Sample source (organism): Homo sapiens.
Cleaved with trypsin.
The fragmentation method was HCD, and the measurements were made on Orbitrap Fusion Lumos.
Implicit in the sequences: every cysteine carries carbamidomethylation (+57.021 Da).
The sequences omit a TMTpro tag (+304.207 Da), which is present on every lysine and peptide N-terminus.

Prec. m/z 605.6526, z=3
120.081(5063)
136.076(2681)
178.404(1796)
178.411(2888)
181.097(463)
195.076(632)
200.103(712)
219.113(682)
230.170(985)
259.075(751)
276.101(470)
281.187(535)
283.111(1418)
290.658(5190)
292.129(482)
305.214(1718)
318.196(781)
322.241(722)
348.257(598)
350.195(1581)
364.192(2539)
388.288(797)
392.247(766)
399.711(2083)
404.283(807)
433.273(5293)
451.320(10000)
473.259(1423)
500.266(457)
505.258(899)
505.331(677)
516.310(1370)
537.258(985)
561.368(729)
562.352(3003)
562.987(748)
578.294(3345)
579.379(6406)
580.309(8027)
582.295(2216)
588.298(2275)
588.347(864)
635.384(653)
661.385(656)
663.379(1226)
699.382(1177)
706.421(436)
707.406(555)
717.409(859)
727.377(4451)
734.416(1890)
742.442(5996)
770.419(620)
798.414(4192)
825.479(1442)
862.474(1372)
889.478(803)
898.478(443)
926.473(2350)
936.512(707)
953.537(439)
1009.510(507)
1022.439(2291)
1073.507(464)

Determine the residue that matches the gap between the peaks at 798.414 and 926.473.
Subtraction gives 128.059, which matches the residue mass of glutamine (Q) (128.059).

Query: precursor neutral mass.
The value is 1813.936 Da, the product of (m/z − 1.00728) and 3.

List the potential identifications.
  QM[Oxidation]FAQM[Oxidation]YQK - confident

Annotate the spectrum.
451.320 y1, 579.379 y2, 742.442 y3, 889.478 y4, 433.273 b1, 580.309 b2, 727.377 b3, 798.414 b4, 926.473 b5, 1073.507 b6, 561.368 y2-H2O, 562.352 y2-NH3, 825.479 y4-CH4SO, 953.537 y5-CH4SO, 516.310 b2-CH4SO, 663.379 b3-CH4SO, 734.416 b4-CH4SO, 862.474 b5-CH4SO, 1009.510 b6-CH4SO, 699.382 a3, 770.419 a4, 898.478 a5, 200.103 int(AQ), 219.113 int(FA), 276.101 int(QM[Oxidation]), 292.129 int(YQ), 120.081 imm. F, 136.076 imm. Y, 305.214 intact tag

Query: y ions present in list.
y1, y2, y3 and y4.